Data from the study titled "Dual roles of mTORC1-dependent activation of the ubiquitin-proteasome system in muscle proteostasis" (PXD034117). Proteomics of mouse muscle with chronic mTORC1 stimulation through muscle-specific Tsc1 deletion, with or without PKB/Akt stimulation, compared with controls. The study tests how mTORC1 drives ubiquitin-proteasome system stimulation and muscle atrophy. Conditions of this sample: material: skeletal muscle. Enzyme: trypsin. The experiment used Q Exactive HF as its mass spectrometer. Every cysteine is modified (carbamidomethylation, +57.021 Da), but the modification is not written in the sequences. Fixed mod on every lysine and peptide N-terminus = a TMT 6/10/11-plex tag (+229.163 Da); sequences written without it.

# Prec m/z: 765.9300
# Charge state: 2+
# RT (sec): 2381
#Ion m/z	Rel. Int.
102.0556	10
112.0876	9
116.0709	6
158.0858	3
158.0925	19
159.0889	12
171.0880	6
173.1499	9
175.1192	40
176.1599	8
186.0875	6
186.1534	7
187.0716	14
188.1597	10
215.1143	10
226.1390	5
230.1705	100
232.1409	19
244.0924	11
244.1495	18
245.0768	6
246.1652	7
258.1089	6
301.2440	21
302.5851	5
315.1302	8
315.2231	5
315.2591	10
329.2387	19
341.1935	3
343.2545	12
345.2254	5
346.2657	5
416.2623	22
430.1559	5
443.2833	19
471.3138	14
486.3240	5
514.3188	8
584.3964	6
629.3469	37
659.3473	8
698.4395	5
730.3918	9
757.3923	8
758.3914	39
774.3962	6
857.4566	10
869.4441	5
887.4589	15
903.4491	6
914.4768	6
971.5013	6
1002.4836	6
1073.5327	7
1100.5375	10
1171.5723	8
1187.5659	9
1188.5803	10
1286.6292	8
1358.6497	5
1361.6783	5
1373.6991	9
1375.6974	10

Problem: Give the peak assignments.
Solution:
102.0556 E immonium
112.0876 R-NH3 immonium
158.0925 y1-NH3
175.1192 y1
230.1705 whole tag
315.2591 a1
343.2545 b1
471.3138 b2
584.3964 b3
698.4395 b4
1171.5723 y10-NH3

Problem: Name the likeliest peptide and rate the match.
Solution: {"IQINNSENTLR": 0.99}
Apparently also in the isolation window: VNSDEVGGEALGR (2+, m/z 766.40): y2 232.1409, y3 345.2254, y4 416.2623, b2 443.2833, y7 659.3473, y9 887.4589, y10 1002.4836